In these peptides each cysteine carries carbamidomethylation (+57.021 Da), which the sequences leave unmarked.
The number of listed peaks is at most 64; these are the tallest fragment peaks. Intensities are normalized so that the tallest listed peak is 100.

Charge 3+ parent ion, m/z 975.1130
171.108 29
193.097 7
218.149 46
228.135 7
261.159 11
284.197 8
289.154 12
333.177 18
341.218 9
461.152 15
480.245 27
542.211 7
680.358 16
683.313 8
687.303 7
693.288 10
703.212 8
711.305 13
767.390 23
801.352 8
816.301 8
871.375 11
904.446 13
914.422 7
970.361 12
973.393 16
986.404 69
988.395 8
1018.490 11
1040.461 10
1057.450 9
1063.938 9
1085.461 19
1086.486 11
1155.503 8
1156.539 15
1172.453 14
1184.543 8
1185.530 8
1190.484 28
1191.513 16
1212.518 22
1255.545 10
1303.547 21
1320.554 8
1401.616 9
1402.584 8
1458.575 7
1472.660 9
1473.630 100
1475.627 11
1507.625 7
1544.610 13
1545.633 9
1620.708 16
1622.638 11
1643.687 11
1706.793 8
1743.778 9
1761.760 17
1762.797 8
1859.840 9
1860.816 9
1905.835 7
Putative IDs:
* GILGYTEDDVVSSDFIGDNHSSIFDAK + a sodium ion in place of a proton (+21.982 Da) (site open) (very likely, 90%)
Source protein: Glyceraldehyde-3-phosphate dehydrogenase (g.26756, A0A1B6H4I5)
Protein positions: 254-280
Precursor neutral mass: 2922.317 Da
Fragment ions: 218.149 = y2, 284.197 = b3, 333.177 = y3, 341.218 = b4, 461.152 = int TEDD, 480.245 = y4, 680.358 = y6, 767.390 = y7, 904.446 = y8, 1018.490 = y9, 1086.486 = y20-H2O^2, 1155.503 = y10, 1212.518 = y11, 1320.554 = y24^2, 1472.660 = y13, 1743.778 = y16-H2O, 1761.760 = y16, 1860.816 = y17, 1905.835 = b18

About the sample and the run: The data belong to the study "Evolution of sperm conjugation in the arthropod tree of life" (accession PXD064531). Experimental condition: organism: Cuerna striata; material: spermatostyles (pooled from several males); extract: SDS-PAGE gel slice, in-gel tryptic digest; fraction: gel slice 3. Digested with trypsin. MS used: Orbitrap Fusion Lumos.